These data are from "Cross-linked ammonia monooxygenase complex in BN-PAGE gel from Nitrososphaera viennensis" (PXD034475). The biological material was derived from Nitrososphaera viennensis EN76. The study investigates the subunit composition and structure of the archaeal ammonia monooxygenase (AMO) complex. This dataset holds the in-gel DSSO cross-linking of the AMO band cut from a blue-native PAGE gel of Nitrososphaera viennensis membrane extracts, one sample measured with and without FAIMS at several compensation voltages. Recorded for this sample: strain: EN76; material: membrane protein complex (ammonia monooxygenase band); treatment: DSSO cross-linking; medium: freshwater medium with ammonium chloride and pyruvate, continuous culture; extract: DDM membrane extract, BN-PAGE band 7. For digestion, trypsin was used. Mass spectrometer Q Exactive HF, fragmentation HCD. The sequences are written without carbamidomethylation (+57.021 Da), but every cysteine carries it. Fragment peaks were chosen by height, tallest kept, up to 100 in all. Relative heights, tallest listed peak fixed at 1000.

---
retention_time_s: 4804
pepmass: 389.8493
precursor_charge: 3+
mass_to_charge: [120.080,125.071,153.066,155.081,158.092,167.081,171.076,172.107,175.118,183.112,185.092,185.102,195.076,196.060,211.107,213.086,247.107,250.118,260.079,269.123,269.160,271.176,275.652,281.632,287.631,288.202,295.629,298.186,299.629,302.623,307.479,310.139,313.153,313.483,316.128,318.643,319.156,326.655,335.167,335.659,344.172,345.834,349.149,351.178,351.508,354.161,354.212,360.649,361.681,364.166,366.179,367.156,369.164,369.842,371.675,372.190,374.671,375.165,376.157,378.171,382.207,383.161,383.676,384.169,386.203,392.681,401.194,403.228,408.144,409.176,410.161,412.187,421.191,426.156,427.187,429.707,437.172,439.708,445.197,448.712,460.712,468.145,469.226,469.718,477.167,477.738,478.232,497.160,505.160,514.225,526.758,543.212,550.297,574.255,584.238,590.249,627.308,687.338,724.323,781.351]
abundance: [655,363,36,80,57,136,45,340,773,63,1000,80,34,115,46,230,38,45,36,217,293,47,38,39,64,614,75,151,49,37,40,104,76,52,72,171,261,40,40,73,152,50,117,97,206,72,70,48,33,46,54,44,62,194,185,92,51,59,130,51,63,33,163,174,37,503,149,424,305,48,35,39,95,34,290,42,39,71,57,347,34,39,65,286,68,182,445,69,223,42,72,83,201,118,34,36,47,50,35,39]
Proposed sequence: DPPGNIFDIR + an aluminium ion in place of three protons (+23.958 Da) (site open), good
Taxon: Nitrososphaera viennensis; Measured neutral mass: 1166.526 Da
Assignments: 185.092 = a2 | 175.118 = y1 | 120.080 = immonium F | 288.202 = y2 | 392.681 = y6-NH3²⁺ | 478.232 = y8²⁺ | 427.187 = y3 | 469.718 = y8-NH3²⁺ | 319.156 = y8³⁺ | 213.086 = b2 | 269.123 = int PGN | 351.508 = y9³⁺ | 344.172 = y5²⁺ | 401.194 = y6²⁺ | 574.255 = y4 | 349.149 = b4-H2O | 310.139 = b3 | 421.191 = y7-NH3²⁺ | 155.081 = int PG | 335.659 = y5-NH3²⁺ | 526.758 = y9²⁺ | 469.226 = y8-H2O²⁺ | 287.631 = y4²⁺ | 382.207 = int PGNI | 158.092 = y1-NH3 | 366.179 = int PPGN | 687.338 = y5 | 409.176 = y3-H2O | 271.176 = y2-NH3 | 429.707 = y7²⁺ | 335.167 = y5-H2O²⁺ | 724.323 = b7-NH3 | 410.161 = y3-NH3 | 195.076 = b2-H2O